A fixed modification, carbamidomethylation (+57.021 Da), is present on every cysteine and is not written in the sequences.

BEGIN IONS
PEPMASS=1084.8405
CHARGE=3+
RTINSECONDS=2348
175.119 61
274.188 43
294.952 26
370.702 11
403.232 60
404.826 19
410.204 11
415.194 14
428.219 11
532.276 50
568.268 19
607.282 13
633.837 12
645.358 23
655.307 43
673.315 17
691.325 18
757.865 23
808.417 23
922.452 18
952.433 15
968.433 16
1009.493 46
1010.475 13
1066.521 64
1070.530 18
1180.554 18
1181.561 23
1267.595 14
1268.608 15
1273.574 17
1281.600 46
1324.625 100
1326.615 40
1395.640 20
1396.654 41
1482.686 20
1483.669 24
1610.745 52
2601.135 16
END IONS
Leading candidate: VSASTGTSPGPGASASAGAGAGASAGSNGSNYLEEVR (confidence 0.90)
Mods: none; Monoisotopic mass: 3251.4927 Da; Error: +2.2 ppm; Cleavages seen: 17 of 36; Protein match: E3 ubiquitin-protein ligase Praja-1 (PJA1, Q8NG27)
Labelled peaks: 175.119 y1, 274.188 y2, 403.232 y3, 428.219 b5-H2O, 532.276 y4, 645.358 y5, 673.315 b8-H2O, 691.325 b8, 808.417 y6, 922.452 y7, 1009.493 y8, 1066.521 y9, 1070.530 b13, 1180.554 y10, 1181.561 y10+i, 1267.595 y11, 1268.608 y11+i, 1281.600 y29(2+), 1324.625 y12, 1395.640 y13, 1482.686 y14, 1610.745 y16

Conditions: The sample was prepared from Homo sapiens. Proteolysis was carried out with trypsin. Spectra were acquired by HCD fragmentation.